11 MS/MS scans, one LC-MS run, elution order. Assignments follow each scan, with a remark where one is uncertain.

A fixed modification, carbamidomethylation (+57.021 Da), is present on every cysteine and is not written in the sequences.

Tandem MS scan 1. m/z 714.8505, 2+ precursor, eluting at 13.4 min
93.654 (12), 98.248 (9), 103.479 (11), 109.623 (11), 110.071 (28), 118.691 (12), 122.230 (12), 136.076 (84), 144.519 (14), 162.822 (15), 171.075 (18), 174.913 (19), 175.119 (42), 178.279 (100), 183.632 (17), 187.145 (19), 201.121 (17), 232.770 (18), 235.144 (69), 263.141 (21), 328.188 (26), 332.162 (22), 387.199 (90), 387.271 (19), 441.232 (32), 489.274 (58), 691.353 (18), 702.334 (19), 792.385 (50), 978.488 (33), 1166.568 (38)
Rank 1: no reliable match

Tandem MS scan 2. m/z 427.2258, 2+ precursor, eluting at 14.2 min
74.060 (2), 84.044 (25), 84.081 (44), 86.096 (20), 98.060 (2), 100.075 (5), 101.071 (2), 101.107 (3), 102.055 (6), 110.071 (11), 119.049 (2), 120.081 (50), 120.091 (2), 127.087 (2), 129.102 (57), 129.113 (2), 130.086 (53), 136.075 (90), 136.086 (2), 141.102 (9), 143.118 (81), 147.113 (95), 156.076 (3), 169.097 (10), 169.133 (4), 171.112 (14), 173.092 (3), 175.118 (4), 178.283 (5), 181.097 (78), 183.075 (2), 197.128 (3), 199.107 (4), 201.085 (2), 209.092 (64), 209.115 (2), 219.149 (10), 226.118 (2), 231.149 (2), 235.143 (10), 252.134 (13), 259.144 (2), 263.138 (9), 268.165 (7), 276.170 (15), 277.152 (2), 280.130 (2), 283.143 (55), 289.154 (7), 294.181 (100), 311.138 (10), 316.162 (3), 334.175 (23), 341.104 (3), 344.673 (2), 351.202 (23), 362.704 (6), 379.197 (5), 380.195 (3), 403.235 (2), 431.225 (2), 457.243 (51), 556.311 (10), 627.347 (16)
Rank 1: unknown

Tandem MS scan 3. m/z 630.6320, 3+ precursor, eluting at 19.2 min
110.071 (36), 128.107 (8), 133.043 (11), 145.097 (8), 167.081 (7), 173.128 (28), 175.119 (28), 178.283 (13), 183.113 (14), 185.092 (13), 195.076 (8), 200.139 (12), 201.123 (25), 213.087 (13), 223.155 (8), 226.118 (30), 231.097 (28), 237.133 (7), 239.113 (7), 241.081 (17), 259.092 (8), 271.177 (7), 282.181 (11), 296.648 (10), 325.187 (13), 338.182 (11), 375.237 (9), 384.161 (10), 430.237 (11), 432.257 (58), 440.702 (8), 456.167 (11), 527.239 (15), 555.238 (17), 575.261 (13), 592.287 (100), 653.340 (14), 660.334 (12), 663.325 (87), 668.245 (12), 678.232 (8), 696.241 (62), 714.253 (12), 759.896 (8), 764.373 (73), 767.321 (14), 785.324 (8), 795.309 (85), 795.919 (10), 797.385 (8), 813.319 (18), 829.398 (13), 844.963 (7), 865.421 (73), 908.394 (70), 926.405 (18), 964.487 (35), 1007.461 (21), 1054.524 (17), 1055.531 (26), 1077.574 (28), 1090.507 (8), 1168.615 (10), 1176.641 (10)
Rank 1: EEGCTHVIVTTACGSLR (confidence 0.99)
What each peak is: y1+ +R = 175.119; y3+ +SL = 375.237; y4+ +G = 432.257; y5+ +C = 592.287; y5++ = 296.648; y6+ +A = 663.325; y7+ +T = 764.373; y8+ +T = 865.421; y9+ +V = 964.487; y10+ +I = 1077.574; y11+ +V = 1176.641; b2+ +EE = 259.092; b6+ = 714.253; b7+ +V = 813.319; b8+ +I = 926.405; y2-NH3+ = 271.177; y5-NH3+ = 575.261; b2-H2O+ = 241.081; b6-H2O+ = 696.241; b7-H2O+ = 795.309; b8-H2O+ = 908.394; b9-H2O+ = 1007.461; a2+ = 231.097; a7+ = 785.324; int VT-CO = 173.128; int VT-H2O = 183.113; int VT = 201.123; int HV = 237.133; int TH = 239.113; int THV = 338.182; int GCTH = 456.167; imm. H = 110.071; imm. C(cam) = 133.043

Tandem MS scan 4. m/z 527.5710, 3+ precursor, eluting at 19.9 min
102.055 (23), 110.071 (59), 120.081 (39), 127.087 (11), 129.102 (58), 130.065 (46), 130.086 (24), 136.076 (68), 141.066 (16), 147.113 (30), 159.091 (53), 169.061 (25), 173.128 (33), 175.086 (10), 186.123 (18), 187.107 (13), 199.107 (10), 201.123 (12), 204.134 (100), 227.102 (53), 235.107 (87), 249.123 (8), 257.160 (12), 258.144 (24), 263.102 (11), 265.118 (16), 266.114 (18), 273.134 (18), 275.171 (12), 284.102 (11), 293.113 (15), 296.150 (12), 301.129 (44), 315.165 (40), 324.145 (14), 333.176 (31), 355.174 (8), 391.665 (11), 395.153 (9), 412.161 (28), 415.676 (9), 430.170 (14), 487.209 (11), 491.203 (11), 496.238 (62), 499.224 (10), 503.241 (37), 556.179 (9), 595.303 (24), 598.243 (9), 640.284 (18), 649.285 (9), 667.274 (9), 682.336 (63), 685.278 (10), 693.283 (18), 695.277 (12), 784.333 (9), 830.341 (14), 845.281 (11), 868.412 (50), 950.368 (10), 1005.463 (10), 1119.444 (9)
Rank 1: EGPEYHWSVYEGK (confidence 0.99)
What each peak is: y1+ +K = 147.113; y2+ +G = 204.134; y3+ +E = 333.176; y4+ +Y = 496.238; y5+ +V = 595.303; y6+ +S = 682.336; y7+ +W = 868.412; y8+ +H = 1005.463; y8++ = 503.241; y10++ +EY = 649.285; y1-H2O+ = 129.102; y1-NH3+ = 130.086; y2-H2O+ = 186.123; y2-NH3+ = 187.107; y3-H2O+ = 315.165; y10-H2O++ = 640.284; b2-H2O+ = 169.061; b3-H2O+ = 266.114; b4-H2O+ = 395.153; b6-H2O+ = 695.277; a1+ = 102.055; int PE-CO = 199.107; int PE = 227.102; int EY-CO = 265.118; int YH-CO = 273.134; int EY = 293.113; int HW-CO = 296.150; int YH = 301.129; int HW = 324.145; int EYH-H2O = 412.161; int EYH = 430.170; int YHW = 487.209; imm. H = 110.071; imm. Y = 136.076; imm. W = 159.091

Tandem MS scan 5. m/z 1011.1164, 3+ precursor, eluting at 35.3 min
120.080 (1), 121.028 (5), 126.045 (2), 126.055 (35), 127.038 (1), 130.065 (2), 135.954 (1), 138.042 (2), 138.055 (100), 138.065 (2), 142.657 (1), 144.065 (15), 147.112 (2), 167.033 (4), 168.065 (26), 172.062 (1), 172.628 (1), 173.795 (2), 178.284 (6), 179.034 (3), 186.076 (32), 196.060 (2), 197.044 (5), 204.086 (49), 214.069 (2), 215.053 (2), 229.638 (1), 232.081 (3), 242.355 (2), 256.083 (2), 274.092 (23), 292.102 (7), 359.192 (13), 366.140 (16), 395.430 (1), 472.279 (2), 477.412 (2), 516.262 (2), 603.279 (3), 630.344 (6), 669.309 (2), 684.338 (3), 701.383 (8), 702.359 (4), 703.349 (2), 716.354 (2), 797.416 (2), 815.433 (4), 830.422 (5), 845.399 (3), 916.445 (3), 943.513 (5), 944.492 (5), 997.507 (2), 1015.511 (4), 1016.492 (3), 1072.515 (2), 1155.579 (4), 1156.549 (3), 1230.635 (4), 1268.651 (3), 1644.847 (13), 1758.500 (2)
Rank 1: unknown

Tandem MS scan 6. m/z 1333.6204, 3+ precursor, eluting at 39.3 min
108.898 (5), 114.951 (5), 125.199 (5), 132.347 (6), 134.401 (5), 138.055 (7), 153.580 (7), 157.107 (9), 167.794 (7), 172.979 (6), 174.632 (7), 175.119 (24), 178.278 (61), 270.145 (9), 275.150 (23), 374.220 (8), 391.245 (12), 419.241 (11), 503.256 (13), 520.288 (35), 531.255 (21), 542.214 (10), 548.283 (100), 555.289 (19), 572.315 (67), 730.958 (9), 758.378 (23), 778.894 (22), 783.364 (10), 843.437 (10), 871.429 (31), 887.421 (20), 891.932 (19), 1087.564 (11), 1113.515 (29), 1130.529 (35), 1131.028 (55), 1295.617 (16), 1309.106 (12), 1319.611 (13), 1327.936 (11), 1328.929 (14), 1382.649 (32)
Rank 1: RYVEPPEMIGPMRPEQFSDEVEPATPEEGEPATQR (confidence 0.90)
What each peak is: y1+ +R = 175.119; y5+ = 572.315; y7+ +GE = 758.378; y8+ +E = 887.421; y10+ +PE = 1113.515; y13+ +PAT = 1382.649; b3+ +RYV = 419.241; b4+ +E = 548.283; b7+ +PPE = 871.429; b13++ = 778.894; b15++ +PE = 891.932; b19++ = 1130.529; b22++ +EVE = 1309.106; y1-H2O+ = 157.107; y5-NH3+ = 555.289; b4-NH3+ = 531.255; a3+ = 391.245; a4+ = 520.288; a7+ = 843.437; precursor-NH3+++ = 1327.936; int PAT = 270.145; b19++ isotope = 1131.028

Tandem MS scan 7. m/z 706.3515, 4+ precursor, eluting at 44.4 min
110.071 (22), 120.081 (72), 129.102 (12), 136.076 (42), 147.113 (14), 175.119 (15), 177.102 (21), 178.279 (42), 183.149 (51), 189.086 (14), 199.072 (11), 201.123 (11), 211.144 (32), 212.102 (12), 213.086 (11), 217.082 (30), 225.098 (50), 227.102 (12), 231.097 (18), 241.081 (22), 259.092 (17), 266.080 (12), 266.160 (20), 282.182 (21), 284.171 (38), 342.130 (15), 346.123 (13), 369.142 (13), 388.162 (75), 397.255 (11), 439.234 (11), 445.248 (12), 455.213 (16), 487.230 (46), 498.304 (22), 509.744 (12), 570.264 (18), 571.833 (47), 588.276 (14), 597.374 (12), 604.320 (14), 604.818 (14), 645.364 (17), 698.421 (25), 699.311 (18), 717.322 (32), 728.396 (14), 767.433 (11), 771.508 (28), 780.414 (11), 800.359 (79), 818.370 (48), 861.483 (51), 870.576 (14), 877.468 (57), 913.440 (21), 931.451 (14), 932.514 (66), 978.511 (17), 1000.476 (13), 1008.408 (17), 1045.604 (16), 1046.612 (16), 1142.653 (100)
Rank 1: SHYVTETLSEEEAGFPLAYTVTIHK (confidence 0.99)
What each peak is: y1+ +K = 147.113; y2+ +H = 284.171; y3+ +I = 397.255; y4+ +T = 498.304; y5+ +V = 597.374; y6+ +T = 698.421; y7+ +Y = 861.483; y8+ +A = 932.514; y9+ +L = 1045.604; y10+ +P = 1142.653; y10++ = 571.833; y11++ +F = 645.364; b2+ +SH = 225.098; b3+ +Y = 388.162; b4+ +V = 487.230; b5+ +T = 588.276; b6+ +E = 717.322; b7+ +T = 818.370; b8+ +L = 931.451; b9++ +S = 509.744; y1-H2O+ = 129.102; y2-H2O+ = 266.160; b5-H2O+ = 570.264; b6-H2O+ = 699.311; b7-H2O+ = 800.359; b8-H2O+ = 913.440; b9-H2O+ = 1000.476; int PL-CO = 183.149; int SE-CO = 189.086; int SE-H2O = 199.072; int VT = 201.123; int PL = 211.144; int TE-H2O = 213.086; int SE = 217.082; int TE = 231.097; int EE-H2O = 241.081; int EE = 259.092; int PLA = 282.182; int SEE = 346.123; imm. H = 110.071; imm. F = 120.081; imm. Y = 136.076; y9+ isotope = 1046.612

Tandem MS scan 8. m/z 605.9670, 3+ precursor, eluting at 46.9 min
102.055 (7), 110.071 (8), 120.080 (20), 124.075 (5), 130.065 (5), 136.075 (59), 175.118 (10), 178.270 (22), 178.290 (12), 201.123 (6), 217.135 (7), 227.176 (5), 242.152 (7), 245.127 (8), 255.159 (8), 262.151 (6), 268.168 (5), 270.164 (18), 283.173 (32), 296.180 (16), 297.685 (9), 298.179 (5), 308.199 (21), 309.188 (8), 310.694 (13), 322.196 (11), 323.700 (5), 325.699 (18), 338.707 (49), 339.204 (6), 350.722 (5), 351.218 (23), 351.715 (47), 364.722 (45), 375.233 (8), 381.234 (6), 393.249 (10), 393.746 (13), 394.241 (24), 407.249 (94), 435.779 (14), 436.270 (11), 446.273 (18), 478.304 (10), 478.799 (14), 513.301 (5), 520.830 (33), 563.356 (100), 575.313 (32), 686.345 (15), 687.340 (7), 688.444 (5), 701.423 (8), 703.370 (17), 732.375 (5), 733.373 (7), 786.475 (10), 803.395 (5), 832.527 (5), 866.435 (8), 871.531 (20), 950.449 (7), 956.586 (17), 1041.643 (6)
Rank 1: FPLSFASAEYQEALSR (confidence 0.99)
What each peak is: y1+ +R = 175.118; y2+ +S = 262.151; y3+ +L = 375.233; y4+ +A = 446.273; y5+ +E = 575.313; y6+ +Q = 703.370; y7+ +Y = 866.435; b2+ +FP = 245.127; b9+ = 950.449; y6-NH3+ = 686.345; b7-H2O+ = 732.375; a2+ = 217.135; imm. E = 102.055; imm. F = 120.080; imm. Y = 136.075

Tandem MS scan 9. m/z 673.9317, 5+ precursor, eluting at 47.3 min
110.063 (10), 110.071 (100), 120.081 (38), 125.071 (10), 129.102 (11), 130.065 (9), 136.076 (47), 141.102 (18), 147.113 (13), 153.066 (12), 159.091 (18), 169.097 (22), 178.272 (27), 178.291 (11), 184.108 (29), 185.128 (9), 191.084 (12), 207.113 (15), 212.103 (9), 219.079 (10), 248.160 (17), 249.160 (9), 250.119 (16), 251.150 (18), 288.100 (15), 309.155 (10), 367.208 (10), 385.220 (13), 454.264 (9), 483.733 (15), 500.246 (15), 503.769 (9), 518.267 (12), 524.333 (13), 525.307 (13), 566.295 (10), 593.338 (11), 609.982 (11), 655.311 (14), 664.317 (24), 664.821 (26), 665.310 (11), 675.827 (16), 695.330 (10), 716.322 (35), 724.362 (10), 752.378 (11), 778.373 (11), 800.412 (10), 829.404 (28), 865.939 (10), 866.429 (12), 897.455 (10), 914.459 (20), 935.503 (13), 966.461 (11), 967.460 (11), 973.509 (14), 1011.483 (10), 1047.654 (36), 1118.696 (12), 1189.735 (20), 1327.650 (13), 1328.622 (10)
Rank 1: NPPPAIGQFWHVTDLHLDPTYHITDDHTK (confidence 0.90)
What each peak is: y1+ +K = 147.113; y2+ +T = 248.160; y3+ +H = 385.220; y4+ +D = 500.246; y6+ +TD = 716.322; y7+ +I = 829.404; y8+ +H = 966.461; y8++ = 483.733; y11++ +PTY = 664.317; y13++ +LD = 778.373; y17++ = 1011.483; b2+ +NP = 212.103; b3+ +P = 309.155; y1-H2O+ = 129.102; y3-H2O+ = 367.208; y11-H2O++ = 655.311; a2+ = 184.108; int PA-CO = 141.102; int PA = 169.097; int AI = 185.128; int LH = 251.150; imm. H = 110.071; imm. F = 120.081; imm. Y = 136.076; imm. W = 159.091; y11++ isotope = 664.821; y8+ isotope = 967.460

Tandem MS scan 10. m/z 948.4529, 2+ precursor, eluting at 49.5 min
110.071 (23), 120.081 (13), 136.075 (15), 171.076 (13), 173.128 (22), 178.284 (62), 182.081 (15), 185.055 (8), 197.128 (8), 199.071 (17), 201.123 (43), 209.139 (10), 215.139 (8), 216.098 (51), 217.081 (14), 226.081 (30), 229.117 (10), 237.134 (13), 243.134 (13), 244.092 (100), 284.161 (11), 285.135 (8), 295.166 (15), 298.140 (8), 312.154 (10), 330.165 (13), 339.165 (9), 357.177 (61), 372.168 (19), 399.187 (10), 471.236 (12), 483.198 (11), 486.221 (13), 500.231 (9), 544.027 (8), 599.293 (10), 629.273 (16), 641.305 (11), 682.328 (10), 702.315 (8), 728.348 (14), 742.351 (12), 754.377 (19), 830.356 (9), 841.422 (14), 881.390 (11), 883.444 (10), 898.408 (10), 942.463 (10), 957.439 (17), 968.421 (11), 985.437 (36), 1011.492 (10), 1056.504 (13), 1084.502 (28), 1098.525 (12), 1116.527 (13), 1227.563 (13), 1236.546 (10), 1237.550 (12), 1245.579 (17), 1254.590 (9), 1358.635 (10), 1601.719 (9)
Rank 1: NELEQSFHVTSLTDIY (confidence 0.90)
What each peak is: y1+ +Y = 182.081; y2+ +I = 295.166; b2+ +NE = 244.092; b3+ +L = 357.177; b4+ +E = 486.221; b8+ = 985.437; b9+ +V = 1084.502; b2-H2O+ = 226.081; b3-H2O+ = 339.165; a2+ = 216.098; a8+ = 957.439; a9+ = 1056.504; int VT-CO = 173.128; int LT-H2O = 197.128; int TD-H2O = 199.071; int VT = 201.123; int HV-CO = 209.139; int LT = 215.139; int TD = 217.081; int DI = 229.117; int HV = 237.134; int EL = 243.134; int FH = 285.135; int LTD-H2O = 312.154; int LTD = 330.165; int SFH = 372.168; int SFHV = 471.236; int ELEQ = 500.231; imm. H = 110.071; imm. F = 120.081; imm. Y = 136.075

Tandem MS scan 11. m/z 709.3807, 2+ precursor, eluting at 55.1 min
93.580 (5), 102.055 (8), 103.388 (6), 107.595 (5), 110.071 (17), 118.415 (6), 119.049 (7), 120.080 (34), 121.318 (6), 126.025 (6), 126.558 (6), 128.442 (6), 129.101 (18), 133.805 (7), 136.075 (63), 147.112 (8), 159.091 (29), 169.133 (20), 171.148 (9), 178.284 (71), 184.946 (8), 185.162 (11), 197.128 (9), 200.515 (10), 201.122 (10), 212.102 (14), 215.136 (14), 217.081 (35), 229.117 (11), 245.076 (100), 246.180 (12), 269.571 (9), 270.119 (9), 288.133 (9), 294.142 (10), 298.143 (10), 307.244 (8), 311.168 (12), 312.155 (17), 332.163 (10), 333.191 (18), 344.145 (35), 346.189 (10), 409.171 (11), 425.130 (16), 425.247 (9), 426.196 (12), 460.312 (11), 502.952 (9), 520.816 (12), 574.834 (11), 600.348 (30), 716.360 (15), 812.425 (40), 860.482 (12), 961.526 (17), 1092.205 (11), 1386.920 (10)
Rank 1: DEVITWVDTIVK (confidence 0.99)
What each peak is: y1+ +K = 147.112; y2+ +V = 246.180; y4+ +TI = 460.312; y7+ +WVD = 860.482; y8+ +T = 961.526; b2+ +DE = 245.076; b3+ +V = 344.145; y1-H2O+ = 129.101; a2+ = 217.081; imm. E = 102.055; imm. W = 159.091

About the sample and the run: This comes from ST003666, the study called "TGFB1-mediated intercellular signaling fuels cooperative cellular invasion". Sampled organism(s): Homo sapiens. Experimental condition: material: conditioned medium; strain: follower subpopulation. enzyme=trypsin. Run on Thermo Orbitrap Fusion Lumos Tribrid, fragmented with HCD.